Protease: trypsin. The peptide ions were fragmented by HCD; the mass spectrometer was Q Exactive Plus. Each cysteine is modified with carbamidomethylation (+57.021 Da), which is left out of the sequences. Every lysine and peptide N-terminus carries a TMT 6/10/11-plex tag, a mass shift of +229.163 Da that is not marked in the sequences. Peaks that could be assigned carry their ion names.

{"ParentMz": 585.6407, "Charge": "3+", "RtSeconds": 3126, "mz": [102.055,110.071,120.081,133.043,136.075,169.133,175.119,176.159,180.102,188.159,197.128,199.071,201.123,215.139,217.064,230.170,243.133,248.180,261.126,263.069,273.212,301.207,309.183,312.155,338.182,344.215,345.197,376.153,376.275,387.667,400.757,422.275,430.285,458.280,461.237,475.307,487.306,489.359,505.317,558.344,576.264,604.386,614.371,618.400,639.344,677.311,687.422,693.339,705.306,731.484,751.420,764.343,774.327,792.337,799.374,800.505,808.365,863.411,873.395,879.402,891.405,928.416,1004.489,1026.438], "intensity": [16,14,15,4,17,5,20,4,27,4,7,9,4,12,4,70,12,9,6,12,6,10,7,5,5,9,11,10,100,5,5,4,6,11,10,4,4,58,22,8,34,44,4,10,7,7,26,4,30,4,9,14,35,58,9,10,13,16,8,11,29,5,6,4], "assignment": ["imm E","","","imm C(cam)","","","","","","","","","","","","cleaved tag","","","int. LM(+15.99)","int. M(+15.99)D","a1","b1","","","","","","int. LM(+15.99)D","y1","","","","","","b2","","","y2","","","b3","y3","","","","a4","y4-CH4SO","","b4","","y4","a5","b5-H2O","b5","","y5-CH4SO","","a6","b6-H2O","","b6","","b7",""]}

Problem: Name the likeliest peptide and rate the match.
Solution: ACDESVLM(+15.99)DLK, probability 99%

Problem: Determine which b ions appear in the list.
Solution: b1, b2, b3, b4, b5, b6 and b7.